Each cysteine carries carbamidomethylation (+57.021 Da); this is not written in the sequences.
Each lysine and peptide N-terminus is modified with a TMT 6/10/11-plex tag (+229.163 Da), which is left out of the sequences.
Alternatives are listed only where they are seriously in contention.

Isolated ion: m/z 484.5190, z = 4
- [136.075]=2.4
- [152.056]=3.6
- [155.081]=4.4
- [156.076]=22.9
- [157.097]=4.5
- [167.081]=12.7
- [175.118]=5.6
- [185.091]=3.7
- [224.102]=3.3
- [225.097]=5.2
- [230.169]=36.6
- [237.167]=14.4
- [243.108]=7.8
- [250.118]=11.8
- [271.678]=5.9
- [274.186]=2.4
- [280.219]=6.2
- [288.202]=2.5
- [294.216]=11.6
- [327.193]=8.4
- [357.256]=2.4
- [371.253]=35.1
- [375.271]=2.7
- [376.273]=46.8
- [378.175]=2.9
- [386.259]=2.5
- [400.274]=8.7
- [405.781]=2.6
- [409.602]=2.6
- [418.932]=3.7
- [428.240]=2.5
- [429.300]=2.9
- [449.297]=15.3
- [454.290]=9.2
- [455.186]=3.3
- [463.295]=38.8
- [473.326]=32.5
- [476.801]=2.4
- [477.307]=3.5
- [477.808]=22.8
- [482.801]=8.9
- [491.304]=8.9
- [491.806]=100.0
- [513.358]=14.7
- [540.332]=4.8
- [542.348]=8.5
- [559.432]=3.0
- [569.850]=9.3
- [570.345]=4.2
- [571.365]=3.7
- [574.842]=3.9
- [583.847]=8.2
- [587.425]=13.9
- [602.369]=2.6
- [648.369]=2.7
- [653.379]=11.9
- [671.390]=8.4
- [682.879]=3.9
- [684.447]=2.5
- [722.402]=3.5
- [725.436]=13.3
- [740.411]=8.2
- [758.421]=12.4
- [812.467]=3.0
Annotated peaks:
* 376.273 = y1
* 473.326 = y2
* 237.167 = y2^2
* 587.425 = b1
* 294.216 = b1^2
* 371.253 = b3^2
* 463.295 = b5^2
* 491.806 = b6^2
* 540.332 = b7^2
* 583.847 = b8^2
* 648.369 = b9^2
* 542.348 = y3-H3PO4
* 271.678 = y3-H3PO4^2
* 671.390 = y4-H3PO4
* 758.421 = y5-H3PO4
* 428.240 = y6-H3PO4^2
* 454.290 = b5-H2O^2
* 482.801 = b6-H2O^2
* 574.842 = b8-H2O^2
* 682.879 = b10-H3PO4^2
* 559.432 = a1
* 155.081 = int PG
* 157.097 = int PS-CO
* 167.081 = int PS-H2O
* 185.091 = int PS
* 230.169 = whole tag
Possible sequences:
1. KPGPSGPSES(+79.97)PK (confidence 0.99)
PTMs: phosphorylation on S10
Chemical formula: C74[13C]12H143N17[15N]3O27P
Calculated monoisotopic mass: 1934.0483 Da
Bond coverage: 9 of 11
Source protein: Chromosome alignment-maintaining phosphoprotein 1 (CHAMP1, Q96JM3)
Residues: 498-509
Protein's organism: Homo sapiens
Measured neutral mass: 1934.047 Da
Order taken from the database: P2-G3, P4-S5

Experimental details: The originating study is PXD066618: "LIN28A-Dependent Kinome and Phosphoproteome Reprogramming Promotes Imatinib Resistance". The sample comes from Homo sapiens. Recorded for this sample: material: cells; medium: IMDM with GlutaMAX and 10% fetal bovine serum; extract: pSer/pThr phosphopeptides (Ti4+-IMAC). The digesting enzyme was trypsin. The spectra come from Q Exactive Plus, and fragmentation was by HCD.